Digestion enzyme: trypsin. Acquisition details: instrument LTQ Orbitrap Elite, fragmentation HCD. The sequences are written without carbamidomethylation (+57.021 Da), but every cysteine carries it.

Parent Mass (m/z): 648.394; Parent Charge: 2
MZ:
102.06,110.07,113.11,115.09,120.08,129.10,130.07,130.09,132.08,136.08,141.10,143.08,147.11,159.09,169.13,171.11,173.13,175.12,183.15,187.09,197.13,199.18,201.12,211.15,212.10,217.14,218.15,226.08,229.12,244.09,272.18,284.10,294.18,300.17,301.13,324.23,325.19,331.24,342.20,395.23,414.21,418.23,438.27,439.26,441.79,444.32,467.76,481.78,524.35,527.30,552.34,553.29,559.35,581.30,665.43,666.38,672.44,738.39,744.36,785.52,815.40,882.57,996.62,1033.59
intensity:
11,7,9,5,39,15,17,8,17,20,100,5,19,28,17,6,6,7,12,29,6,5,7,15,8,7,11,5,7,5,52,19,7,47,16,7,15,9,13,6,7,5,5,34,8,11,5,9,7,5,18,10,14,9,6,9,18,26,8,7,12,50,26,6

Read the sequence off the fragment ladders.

Given a precursor m/z of 648.394 and a charge of 2+, the neutral mass equals 1294.773 Da.

y ions in order from the C-terminus, measured from water plus a proton (19.018):
y1 147.11: +128.09 = K
y2 218.15: +71.04 = A
y3 331.24: +113.09 = L/I
y4 444.32: +113.08 = L/I
y5 559.35: +115.03 = D
y6 672.44: +113.09 = L/I
y7 785.52: +113.08 = L/I
y8 882.57: +97.05 = P
y9 996.62: +114.05 = N
From the last y ion to the intact peptide (MH+): 299.16 = a gap that may be L/I + W (this step gives no order)

b series read N-terminus first; origin at a proton (1.007):
b2 300.17: +299.16 = a gap that may be L/I + W (this step gives no order)
b3 414.21: +114.04 = N

So far the sequence reads <299.16>NPLLDLLAK, with masses in place of the unread parts. Read L as L or I.

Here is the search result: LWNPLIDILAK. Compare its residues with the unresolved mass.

- LW: calculated 299.163, observed 299.16
Total: 1294.765 Da calculated, 1294.773 Da from the precursor.

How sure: firm, 99%
Peak identities:
147.11,y1
218.15,y2
331.24,y3
444.32,y4
559.35,y5
672.44,y6
785.52,y7
882.57,y8
441.79,y8(2+)
996.62,y9
300.17,b2
414.21,b3
129.10,y1-18
130.09,y1-17
201.12,y2-17
272.18,a2
324.23,internal PLI
325.19,internal NPL
342.20,internal LID
438.27,internal NPLI
439.26,internal PLID
552.34,internal PLIDI
665.43,internal PLIDIL
159.09,imm. W